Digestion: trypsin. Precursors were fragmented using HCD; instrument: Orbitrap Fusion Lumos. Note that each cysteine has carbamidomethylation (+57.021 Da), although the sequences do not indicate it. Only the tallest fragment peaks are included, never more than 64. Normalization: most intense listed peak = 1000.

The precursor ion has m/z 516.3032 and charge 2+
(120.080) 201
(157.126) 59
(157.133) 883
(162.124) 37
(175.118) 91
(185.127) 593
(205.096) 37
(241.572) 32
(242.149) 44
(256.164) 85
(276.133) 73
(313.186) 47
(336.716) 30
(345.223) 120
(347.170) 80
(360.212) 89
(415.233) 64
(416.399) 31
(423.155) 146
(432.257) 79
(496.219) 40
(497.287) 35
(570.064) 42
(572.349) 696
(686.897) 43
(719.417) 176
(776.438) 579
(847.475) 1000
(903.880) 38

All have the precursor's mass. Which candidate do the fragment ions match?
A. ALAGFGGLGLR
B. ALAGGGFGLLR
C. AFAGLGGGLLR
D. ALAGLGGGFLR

Choose A, ALAGFGGLGLR. Matched b and y fragment ions: 10 for A, 8 for B, 3 for C and 8 for D.

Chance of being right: 99%
Peaks accounted for:
120.080,immonium F
157.133,a2
175.118,y1
185.127,b2
205.096,GF internal
242.149,LAG internal
256.164,b3
276.133,AGF internal
313.186,b4
345.223,y3
360.212,y7^2
572.349,y6
719.417,y7
776.438,y8
847.475,y9